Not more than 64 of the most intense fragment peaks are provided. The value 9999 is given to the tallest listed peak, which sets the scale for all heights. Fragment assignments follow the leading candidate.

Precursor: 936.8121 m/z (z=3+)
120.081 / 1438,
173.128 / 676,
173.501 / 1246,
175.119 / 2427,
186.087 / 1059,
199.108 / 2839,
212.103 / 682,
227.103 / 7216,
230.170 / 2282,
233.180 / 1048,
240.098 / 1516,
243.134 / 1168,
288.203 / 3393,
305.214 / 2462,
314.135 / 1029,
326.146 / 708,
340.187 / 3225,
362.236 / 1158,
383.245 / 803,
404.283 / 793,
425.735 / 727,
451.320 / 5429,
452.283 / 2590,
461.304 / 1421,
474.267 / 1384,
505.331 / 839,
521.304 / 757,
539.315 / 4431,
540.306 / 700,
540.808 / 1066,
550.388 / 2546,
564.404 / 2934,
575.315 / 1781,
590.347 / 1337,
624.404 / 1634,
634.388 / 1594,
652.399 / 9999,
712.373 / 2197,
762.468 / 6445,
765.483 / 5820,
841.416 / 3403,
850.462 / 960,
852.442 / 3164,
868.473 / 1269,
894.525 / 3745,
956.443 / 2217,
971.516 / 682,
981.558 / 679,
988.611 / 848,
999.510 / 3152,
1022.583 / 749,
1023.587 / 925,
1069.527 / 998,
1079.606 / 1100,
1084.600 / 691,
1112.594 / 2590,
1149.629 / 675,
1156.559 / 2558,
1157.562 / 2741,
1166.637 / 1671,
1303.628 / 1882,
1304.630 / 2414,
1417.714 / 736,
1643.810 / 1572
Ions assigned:
* 175.119 = y1 +R
* 288.203 = y2 +I
* 474.267 = y4 +GE
* 575.315 = y5 +T
* 712.373 = y6 +H
* 841.416 = y7 +E
* 956.443 = y8 +D
* 1069.527 = y9 +I
* 1156.559 = y10 +S
* 1303.628 = y11 +F
* 452.283 = b1 +[TMTpro]-F
* 539.315 = b2 +S
* 652.399 = b3 +I
* 765.483 = b4 +L
* 894.525 = b5 +E
* 1022.583 = b6 +Q
* 1079.606 = b7 +G
* 1166.637 = b8 +S
* 521.304 = b2-H2O
* 634.388 = b3-H2O
* 624.404 = a3
* 186.087 = int QG
* 199.108 = int PE-CO
* 227.103 = int PE
* 243.134 = int LE
* 314.135 = int SPE
* 340.187 = int PEL
* 120.081 = imm. F
* 305.214 = whole tag
* 1023.587 = b6 isotope
* 1157.562 = y10 isotope
* 1304.630 = y11 isotope
Candidates, best first:
1. [TMTpro]-FSILEQGSPELFSIDEHTGEIR (prob. 90%)
Mods: a TMTpro tag on the N-terminus
Elemental formula: C119[13C]7H195N29[15N]2O41
Monoisotopic mass: 2807.4302 Da
Intensity explained: 62%
Bond coverage: 18 of 21
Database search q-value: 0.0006
Measured neutral mass: 2807.414 Da
Order not shown by the fragments: P9-L11, G19-E20

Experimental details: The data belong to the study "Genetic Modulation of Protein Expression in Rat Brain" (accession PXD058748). The sample was obtained from Rattus norvegicus. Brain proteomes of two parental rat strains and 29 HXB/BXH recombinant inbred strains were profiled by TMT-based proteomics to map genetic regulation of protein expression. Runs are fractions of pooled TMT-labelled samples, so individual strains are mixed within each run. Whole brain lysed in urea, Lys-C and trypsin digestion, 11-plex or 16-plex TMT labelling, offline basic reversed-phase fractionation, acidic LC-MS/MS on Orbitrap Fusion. The sample: material: whole brain. Protein cleavage by trypsin. The instrument in this experiment was Orbitrap Fusion; ions were fragmented by HCD.